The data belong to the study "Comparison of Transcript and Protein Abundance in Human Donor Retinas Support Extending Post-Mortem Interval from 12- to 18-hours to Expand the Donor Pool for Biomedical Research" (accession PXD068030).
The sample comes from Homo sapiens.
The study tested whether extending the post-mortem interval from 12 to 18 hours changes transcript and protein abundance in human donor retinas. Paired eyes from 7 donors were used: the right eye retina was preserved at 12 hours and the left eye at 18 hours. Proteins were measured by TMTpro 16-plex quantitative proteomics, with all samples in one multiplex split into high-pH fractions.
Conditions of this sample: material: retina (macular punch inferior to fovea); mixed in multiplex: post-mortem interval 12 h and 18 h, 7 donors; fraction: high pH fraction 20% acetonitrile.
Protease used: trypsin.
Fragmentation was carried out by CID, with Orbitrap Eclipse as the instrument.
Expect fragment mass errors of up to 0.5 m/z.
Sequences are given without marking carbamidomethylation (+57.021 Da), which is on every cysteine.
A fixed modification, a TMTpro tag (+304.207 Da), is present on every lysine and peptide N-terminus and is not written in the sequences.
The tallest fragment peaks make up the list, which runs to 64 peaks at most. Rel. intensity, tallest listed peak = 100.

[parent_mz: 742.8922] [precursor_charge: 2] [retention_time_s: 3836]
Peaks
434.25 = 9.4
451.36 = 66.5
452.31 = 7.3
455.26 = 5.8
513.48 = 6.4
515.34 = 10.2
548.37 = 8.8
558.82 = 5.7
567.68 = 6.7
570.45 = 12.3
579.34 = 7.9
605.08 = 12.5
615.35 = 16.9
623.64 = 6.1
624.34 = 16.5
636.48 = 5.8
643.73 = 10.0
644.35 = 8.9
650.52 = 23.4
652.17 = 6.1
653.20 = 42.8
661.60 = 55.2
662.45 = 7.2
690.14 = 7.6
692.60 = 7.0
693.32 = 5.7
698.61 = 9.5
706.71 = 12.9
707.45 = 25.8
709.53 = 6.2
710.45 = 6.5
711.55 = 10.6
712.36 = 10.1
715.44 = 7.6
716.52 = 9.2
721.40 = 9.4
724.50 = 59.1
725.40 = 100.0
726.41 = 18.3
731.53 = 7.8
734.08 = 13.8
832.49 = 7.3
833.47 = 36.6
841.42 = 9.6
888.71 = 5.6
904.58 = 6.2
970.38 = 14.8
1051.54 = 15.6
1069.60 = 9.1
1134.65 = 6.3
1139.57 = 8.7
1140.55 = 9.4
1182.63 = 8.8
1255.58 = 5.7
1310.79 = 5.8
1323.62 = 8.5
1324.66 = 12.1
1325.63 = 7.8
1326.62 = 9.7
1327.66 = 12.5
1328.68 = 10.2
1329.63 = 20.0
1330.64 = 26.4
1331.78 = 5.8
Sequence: EFMEEVIQR (prob. 90%)
Modifications: only the fixed ones
Monoisotopic mass: 1483.7666 Da
Matched intensity: 12%
Neutral mass: 1483.770 Da
Order taken from the database: M3-E4
Assignments:
515.34 → y4
644.35 → y5
904.58 → y7
1051.54 → y8
434.25 → b1
841.42 → b4
970.38 → b5
1069.60 → b6
1182.63 → b7
1310.79 → b8
734.08 → prec-H2O²⁺